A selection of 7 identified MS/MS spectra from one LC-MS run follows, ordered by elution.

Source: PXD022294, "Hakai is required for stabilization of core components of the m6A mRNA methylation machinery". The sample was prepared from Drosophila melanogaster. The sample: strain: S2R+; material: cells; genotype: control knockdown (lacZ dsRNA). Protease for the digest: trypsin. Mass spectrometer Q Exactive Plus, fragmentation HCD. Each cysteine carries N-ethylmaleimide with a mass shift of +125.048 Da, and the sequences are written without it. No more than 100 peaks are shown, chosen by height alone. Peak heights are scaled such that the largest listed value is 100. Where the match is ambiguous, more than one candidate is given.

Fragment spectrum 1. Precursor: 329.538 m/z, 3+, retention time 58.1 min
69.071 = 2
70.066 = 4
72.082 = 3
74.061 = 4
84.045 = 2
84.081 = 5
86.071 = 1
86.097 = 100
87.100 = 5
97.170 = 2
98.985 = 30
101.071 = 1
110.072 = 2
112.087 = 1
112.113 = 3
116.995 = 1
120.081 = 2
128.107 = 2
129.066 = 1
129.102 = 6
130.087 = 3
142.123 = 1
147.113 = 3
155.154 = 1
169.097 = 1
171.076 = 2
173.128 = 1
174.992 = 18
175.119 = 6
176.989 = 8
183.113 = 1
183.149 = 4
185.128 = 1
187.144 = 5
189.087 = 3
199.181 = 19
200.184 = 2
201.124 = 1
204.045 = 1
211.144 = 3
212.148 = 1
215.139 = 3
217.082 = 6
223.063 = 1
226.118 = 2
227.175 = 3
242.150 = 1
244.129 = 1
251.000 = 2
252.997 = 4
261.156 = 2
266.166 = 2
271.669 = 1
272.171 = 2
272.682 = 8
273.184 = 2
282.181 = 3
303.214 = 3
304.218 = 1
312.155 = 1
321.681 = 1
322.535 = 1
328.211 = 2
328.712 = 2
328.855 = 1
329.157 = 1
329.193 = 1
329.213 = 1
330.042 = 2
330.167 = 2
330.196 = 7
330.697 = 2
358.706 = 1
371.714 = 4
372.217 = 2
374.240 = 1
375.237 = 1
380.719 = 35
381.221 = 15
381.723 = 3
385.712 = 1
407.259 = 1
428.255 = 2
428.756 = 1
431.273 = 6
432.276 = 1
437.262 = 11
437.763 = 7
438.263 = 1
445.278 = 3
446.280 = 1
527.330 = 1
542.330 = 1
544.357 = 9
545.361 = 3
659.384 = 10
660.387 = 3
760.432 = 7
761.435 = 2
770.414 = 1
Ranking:
1) LITDLQKR	0.99
Modifications: none
Monoisotopic mass: 985.5920 Da
Peak identities:
| m/z | ion |
|---|---|
| 74.061 | imm(T) |
| 84.045 | imm(Q-NH3) |
| 84.081 | imm(K-NH3) |
| 86.097 | imm(L/I) |
| 87.100 | imm(L/I) isotope |
| 101.071 | imm(Q) |
| 112.087 | imm(R-NH3) |
| 175.119 | y(1) |
| 187.144 | int IT-CO |
| 189.087 | int TD-CO |
| 199.181 | a(2) |
| 200.184 | a(2) isotope |
| 215.139 | int IT |
| 217.082 | int TD |
| 227.175 | b(2) |
| 242.150 | int LQ |
| 272.682 | y(4)++ |
| 273.184 | y(4)++ isotope |
| 303.214 | y(2) |
| 304.218 | y(2) isotope |
| 312.155 | int ITD-H2O |
| 321.681 | y(5)-NH3++ |
| 330.167 | int ITD |
| 371.714 | y(6)-H2O++ |
| 372.217 | y(6)-H2O++ isotope |
| 380.719 | y(6)++ |
| 381.221 | y(6)++ isotope |
| 381.723 | y(6)++ 2nd isotope |
| 428.255 | y(7)-H2O++ |
| 428.756 | y(7)-H2O++ isotope |
| 431.273 | y(3) |
| 432.276 | y(3) isotope |
| 437.262 | y(7)++ |
| 437.763 | y(7)++ isotope |
| 438.263 | y(7)++ 2nd isotope |
| 527.330 | y(4)-NH3 |
| 544.357 | y(4) |
| 545.361 | y(4) isotope |
| 659.384 | y(5) |
| 660.387 | y(5) isotope |
| 760.432 | y(6) |
| 761.435 | y(6) isotope |

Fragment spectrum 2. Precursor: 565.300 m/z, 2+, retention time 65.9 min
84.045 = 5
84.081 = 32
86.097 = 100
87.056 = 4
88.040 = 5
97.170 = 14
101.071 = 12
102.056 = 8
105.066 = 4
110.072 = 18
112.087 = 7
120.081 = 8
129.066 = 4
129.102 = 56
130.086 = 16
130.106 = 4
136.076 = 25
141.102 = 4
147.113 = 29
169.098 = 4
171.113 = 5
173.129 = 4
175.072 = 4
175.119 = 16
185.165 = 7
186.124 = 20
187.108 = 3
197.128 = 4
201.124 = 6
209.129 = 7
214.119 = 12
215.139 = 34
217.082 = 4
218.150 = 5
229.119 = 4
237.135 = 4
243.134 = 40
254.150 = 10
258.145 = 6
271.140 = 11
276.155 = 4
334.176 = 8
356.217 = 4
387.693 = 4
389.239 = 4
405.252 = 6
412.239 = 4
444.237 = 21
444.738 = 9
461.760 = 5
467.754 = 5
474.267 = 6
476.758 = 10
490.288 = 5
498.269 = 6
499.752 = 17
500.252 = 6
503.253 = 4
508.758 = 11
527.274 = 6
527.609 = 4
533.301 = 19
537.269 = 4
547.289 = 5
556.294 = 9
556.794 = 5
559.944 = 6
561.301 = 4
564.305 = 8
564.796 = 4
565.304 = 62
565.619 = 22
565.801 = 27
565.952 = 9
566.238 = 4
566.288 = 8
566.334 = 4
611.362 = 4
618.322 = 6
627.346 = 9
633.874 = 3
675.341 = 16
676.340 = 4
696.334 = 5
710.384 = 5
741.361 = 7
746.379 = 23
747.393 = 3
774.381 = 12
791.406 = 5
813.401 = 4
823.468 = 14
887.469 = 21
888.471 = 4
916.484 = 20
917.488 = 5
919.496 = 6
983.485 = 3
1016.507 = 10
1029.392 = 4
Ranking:
1) IEIM[Oxidation]HTLEK	0.99
Modifications: oxidation on M4
Monoisotopic mass: 1128.5849 Da
Peak identities:
| m/z | ion |
|---|---|
| 84.045 | imm(E-H2O) |
| 84.081 | imm(K-NH3) |
| 86.097 | imm(L/I) |
| 102.056 | imm(E) |
| 110.072 | imm(H) |
| 129.102 | y(1)-H2O |
| 130.086 | y(1)-NH3 |
| 130.106 | y(1)-H2O isotope |
| 147.113 | y(1) |
| 215.139 | a(2) |
| 237.135 | y(4)-NH3++ |
| 243.134 | b(2) |
| 258.145 | y(2)-H2O |
| 276.155 | y(2) |
| 356.217 | b(3) |
| 387.693 | y(6)++ |
| 389.239 | y(3) |
| 412.239 | y(7)-CH4SO++ |
| 444.237 | y(7)++ |
| 444.738 | y(7)++ isotope |
| 476.758 | y(8)-CH4SO++ |
| 490.288 | y(4) |
| 499.752 | y(8)-H2O++ |
| 500.252 | y(8)-H2O++ isotope |
| 503.253 | b(4) |
| 508.758 | y(8)++ |
| 533.301 | precursor-CH4SO++ |
| 556.294 | precursor-H2O++ |
| 556.794 | precursor-H2O++ isotope |
| 627.346 | y(5) |
| 710.384 | y(6)-CH4SO |
| 741.361 | b(6) |
| 774.381 | y(6) |
| 823.468 | y(7)-CH4SO |
| 887.469 | y(7) |
| 888.471 | y(7) isotope |
| 983.485 | b(8) |
| 1016.507 | y(8) |

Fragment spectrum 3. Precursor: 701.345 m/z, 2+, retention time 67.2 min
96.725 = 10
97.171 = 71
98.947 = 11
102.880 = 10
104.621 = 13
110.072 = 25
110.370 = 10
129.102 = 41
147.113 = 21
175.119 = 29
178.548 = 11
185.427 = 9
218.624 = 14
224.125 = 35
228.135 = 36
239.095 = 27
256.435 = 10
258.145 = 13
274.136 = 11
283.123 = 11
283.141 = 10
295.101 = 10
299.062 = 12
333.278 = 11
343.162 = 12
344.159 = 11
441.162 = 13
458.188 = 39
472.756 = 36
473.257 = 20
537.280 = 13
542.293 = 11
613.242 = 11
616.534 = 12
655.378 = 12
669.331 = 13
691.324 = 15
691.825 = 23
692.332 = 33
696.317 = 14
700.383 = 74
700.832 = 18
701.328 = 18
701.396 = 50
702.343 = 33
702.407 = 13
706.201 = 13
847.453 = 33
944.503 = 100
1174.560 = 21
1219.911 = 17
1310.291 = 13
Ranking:
1) LNDDPPSTSTLNK	0.90
Modifications: none
Monoisotopic mass: 1400.6783 Da
Peak identities:
| m/z | ion |
|---|---|
| 129.102 | y(1)-H2O |
| 147.113 | y(1) |
| 228.135 | b(2) |
| 343.162 | b(3) |
| 441.162 | b(4)-NH3 |
| 458.188 | b(4) |
| 472.756 | y(9)++ |
| 473.257 | y(9)++ isotope |
| 847.453 | y(8) |
| 944.503 | y(9) |
| 1174.560 | y(11) |

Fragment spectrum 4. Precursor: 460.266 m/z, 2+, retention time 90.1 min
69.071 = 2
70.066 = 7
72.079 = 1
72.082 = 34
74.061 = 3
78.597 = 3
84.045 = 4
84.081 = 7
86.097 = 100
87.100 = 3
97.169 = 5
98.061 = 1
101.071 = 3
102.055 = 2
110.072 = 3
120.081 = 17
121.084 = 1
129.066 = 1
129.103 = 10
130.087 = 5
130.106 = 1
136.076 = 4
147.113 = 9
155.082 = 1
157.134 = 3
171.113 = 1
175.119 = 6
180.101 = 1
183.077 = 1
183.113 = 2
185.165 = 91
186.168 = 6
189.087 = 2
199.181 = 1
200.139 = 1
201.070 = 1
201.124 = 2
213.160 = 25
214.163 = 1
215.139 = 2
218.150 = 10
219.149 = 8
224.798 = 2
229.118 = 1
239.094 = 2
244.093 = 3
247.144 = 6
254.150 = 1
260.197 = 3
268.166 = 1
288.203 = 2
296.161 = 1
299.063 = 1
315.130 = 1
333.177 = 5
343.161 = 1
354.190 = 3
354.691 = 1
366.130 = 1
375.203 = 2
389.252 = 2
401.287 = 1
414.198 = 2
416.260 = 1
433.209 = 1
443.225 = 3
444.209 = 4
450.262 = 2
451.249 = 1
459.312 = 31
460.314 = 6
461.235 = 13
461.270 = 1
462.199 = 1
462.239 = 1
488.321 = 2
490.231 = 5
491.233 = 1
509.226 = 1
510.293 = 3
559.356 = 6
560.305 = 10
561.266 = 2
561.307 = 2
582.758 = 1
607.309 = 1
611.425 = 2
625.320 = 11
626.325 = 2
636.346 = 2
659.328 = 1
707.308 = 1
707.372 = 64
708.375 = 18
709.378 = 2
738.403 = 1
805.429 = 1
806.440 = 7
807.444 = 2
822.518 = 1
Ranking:
1) LVFVQDAK	0.99
Modifications: none
Monoisotopic mass: 918.5175 Da
Peak identities:
| m/z | ion |
|---|---|
| 72.082 | imm(V) |
| 84.045 | imm(Q-NH3) |
| 84.081 | imm(K-NH3) |
| 86.097 | imm(L/I) |
| 87.100 | imm(L/I) isotope |
| 101.071 | imm(Q) |
| 120.081 | imm(F) |
| 121.084 | imm(F) isotope |
| 129.103 | y(1)-H2O |
| 130.087 | y(1)-NH3 |
| 130.106 | y(1)-H2O isotope |
| 147.113 | y(1) |
| 185.165 | a(2) |
| 186.168 | a(2) isotope |
| 200.139 | y(2)-H2O |
| 201.124 | y(2)-NH3 |
| 213.160 | b(2) |
| 214.163 | b(2) isotope |
| 218.150 | y(2) |
| 219.149 | int VF-CO |
| 244.093 | int QD |
| 247.144 | int VF |
| 315.130 | int QDA |
| 333.177 | y(3) |
| 343.161 | int VQD |
| 354.190 | y(6)++ |
| 354.691 | y(6)++ isotope |
| 375.203 | int FVQ |
| 414.198 | int VQDA |
| 443.225 | y(4)-H2O |
| 444.209 | y(4)-NH3 |
| 490.231 | int FVQD |
| 491.233 | int FVQD isotope |
| 560.305 | y(5) |
| 561.307 | y(5) isotope |
| 707.372 | y(6) |
| 708.375 | y(6) isotope |
| 709.378 | y(6) 2nd isotope |
| 806.440 | y(7) |
| 807.444 | y(7) isotope |

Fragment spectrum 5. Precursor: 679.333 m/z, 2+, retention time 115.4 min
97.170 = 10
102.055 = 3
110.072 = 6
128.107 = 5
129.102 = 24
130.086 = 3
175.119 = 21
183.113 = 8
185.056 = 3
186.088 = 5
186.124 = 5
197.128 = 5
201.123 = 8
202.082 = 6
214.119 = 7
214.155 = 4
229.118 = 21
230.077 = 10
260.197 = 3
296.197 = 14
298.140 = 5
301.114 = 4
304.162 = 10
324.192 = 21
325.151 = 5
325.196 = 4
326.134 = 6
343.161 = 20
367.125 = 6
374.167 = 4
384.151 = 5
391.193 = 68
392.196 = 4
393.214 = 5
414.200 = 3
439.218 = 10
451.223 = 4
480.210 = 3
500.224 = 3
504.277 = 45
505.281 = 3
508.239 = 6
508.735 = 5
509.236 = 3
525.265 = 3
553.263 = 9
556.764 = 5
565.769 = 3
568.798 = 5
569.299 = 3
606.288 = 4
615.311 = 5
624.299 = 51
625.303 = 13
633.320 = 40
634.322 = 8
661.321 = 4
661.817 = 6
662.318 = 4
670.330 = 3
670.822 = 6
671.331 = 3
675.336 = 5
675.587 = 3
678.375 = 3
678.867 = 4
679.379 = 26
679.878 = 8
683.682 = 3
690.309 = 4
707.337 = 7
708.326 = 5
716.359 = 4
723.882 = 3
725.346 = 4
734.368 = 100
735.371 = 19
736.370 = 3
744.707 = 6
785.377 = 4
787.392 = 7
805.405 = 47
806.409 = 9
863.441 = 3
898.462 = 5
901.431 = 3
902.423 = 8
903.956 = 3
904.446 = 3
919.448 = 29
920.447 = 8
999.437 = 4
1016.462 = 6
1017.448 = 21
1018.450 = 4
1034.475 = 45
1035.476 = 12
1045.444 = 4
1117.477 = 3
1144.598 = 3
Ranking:
1) [Gln->pyro-Glu]-QVIDNATEISER	0.99
Modifications: cyclisation to pyroglutamate on the N-terminus
Monoisotopic mass: 1356.6521 Da
Peak identities:
| m/z | ion |
|---|---|
| 102.055 | imm(E) |
| 175.119 | y(1) |
| 183.113 | a(2) |
| 186.088 | int NA |
| 201.123 | int IS |
| 202.082 | int DN-CO |
| 229.118 | int ID |
| 230.077 | int DN |
| 296.197 | a(3) |
| 301.114 | int DNA |
| 304.162 | y(2) |
| 324.192 | b(3) |
| 325.196 | b(3) isotope |
| 343.161 | int IDN |
| 374.167 | y(3)-NH3 |
| 391.193 | y(3) |
| 392.196 | y(3) isotope |
| 414.200 | int IDNA |
| 439.218 | b(4) |
| 451.223 | y(8)-H2O++ |
| 504.277 | y(4) |
| 505.281 | y(4) isotope |
| 508.735 | y(9)-H2O++ |
| 509.236 | y(9)-H2O++ isotope |
| 525.265 | a(5) |
| 553.263 | b(5) |
| 565.769 | y(10)-NH3++ |
| 606.288 | b(6)-H2O |
| 615.311 | y(5)-H2O |
| 624.299 | b(6) |
| 625.303 | b(6) isotope |
| 633.320 | y(5) |
| 634.322 | y(5) isotope |
| 670.330 | precursor-H2O++ |
| 670.822 | precursor-NH3++ |
| 707.337 | b(7)-H2O |
| 708.326 | b(7)-NH3 |
| 716.359 | y(6)-H2O |
| 725.346 | b(7) |
| 734.368 | y(6) |
| 735.371 | y(6) isotope |
| 736.370 | y(6) 2nd isotope |
| 787.392 | y(7)-H2O |
| 805.405 | y(7) |
| 806.409 | y(7) isotope |
| 901.431 | y(8)-H2O |
| 902.423 | y(8)-NH3 |
| 919.448 | y(8) |
| 920.447 | y(8) isotope |
| 1016.462 | y(9)-H2O |
| 1017.448 | y(9)-NH3 |
| 1018.450 | y(9)-NH3 isotope |
| 1034.475 | y(9) |
| 1035.476 | y(9) isotope |

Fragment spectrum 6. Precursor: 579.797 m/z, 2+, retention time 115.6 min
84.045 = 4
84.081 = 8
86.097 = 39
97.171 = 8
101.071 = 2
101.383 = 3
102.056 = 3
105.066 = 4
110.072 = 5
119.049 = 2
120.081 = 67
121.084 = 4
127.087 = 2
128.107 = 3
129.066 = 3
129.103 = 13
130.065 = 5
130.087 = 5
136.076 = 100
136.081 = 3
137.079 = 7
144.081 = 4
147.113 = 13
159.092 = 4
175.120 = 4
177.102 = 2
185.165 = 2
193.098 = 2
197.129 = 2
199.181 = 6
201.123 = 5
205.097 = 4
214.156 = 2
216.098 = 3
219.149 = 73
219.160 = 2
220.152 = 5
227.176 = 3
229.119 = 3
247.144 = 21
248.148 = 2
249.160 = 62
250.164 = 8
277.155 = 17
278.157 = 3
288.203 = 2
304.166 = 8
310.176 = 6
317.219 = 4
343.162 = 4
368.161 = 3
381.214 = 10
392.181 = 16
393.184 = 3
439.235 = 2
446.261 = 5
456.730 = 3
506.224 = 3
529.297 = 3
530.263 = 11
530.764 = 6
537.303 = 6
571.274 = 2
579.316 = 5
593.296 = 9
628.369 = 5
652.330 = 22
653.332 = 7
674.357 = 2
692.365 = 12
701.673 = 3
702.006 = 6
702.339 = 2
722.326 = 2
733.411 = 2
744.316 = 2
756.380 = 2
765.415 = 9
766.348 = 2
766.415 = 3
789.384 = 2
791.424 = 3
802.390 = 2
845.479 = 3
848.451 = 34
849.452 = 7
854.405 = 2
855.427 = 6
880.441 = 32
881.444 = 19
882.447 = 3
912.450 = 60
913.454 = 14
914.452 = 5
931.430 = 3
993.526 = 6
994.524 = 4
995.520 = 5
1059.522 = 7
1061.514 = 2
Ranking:
1) VFGYVM[Oxidation]EGLK	0.99
Modifications: oxidation on M6
Monoisotopic mass: 1157.5791 Da
Peak identities:
| m/z | ion |
|---|---|
| 84.045 | imm(E-H2O) |
| 84.081 | imm(K-NH3) |
| 86.097 | imm(L/I) |
| 102.056 | imm(E) |
| 120.081 | imm(F) |
| 121.084 | imm(F) isotope |
| 129.103 | y(1)-H2O |
| 130.087 | y(1)-NH3 |
| 136.076 | imm(Y) |
| 137.079 | imm(Y) isotope |
| 147.113 | y(1) |
| 177.102 | int FG-CO |
| 205.097 | int FG |
| 219.149 | a(2) |
| 220.152 | a(2) isotope |
| 247.144 | b(2) |
| 248.148 | b(2) isotope |
| 304.166 | b(3) |
| 317.219 | y(3) |
| 368.161 | int FGY |
| 446.261 | y(4) |
| 456.730 | y(8)++ |
| 529.297 | y(5)-CH4SO |
| 530.263 | y(9)++ |
| 530.764 | y(9)++ isotope |
| 593.296 | y(5) |
| 628.369 | y(6)-CH4SO |
| 674.357 | y(6)-H2O |
| 692.365 | y(6) |
| 848.451 | y(8)-CH4SO |
| 849.452 | y(8)-CH4SO isotope |
| 855.427 | y(7) |
| 912.450 | y(8) |
| 913.454 | y(8) isotope |
| 914.452 | y(8) 2nd isotope |
| 995.520 | y(9)-CH4SO |
| 1059.522 | y(9) |

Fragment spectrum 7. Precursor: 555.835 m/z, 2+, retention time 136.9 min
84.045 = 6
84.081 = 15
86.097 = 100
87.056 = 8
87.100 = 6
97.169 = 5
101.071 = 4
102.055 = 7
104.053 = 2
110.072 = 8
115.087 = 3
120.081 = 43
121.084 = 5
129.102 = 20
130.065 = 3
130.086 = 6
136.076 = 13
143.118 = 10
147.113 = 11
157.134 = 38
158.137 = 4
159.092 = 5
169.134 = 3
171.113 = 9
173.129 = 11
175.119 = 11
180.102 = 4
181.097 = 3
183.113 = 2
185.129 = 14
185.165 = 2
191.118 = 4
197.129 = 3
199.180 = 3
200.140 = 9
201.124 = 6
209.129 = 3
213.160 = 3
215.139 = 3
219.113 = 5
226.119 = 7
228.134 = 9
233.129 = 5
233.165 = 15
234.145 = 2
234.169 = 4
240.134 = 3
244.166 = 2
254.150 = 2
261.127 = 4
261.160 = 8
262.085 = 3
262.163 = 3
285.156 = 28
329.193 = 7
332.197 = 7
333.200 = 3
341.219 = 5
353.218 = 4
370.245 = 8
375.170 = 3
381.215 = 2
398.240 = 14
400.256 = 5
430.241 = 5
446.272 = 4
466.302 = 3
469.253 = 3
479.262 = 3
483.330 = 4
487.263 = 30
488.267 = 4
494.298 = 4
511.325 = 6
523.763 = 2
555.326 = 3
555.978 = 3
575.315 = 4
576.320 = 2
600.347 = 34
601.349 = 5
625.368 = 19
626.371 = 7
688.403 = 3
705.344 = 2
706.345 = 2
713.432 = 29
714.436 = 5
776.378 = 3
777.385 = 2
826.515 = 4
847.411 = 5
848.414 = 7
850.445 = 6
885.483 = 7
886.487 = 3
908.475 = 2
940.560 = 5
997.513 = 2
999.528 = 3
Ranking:
1) GINILIGTPGR	0.99
Modifications: none
Monoisotopic mass: 1109.6557 Da
Peak identities:
| m/z | ion |
|---|---|
| 86.097 | imm(L/I) |
| 87.056 | imm(N) |
| 87.100 | imm(L/I) isotope |
| 143.118 | a(2) |
| 171.113 | b(2) |
| 175.119 | y(1) |
| 285.156 | b(3) |
| 329.193 | y(3) |
| 341.219 | int INI |
| 370.245 | a(4) |
| 381.215 | b(4)-NH3 |
| 398.240 | b(4) |
| 430.241 | y(4) |
| 469.253 | y(5)-H2O |
| 483.330 | a(5) |
| 487.263 | y(5) |
| 488.267 | y(5) isotope |
| 494.298 | b(5)-NH3 |
| 511.325 | b(5) |
| 600.347 | y(6) |
| 601.349 | y(6) isotope |
| 713.432 | y(7) |
| 714.436 | y(7) isotope |
| 826.515 | y(8) |
| 940.560 | y(9) |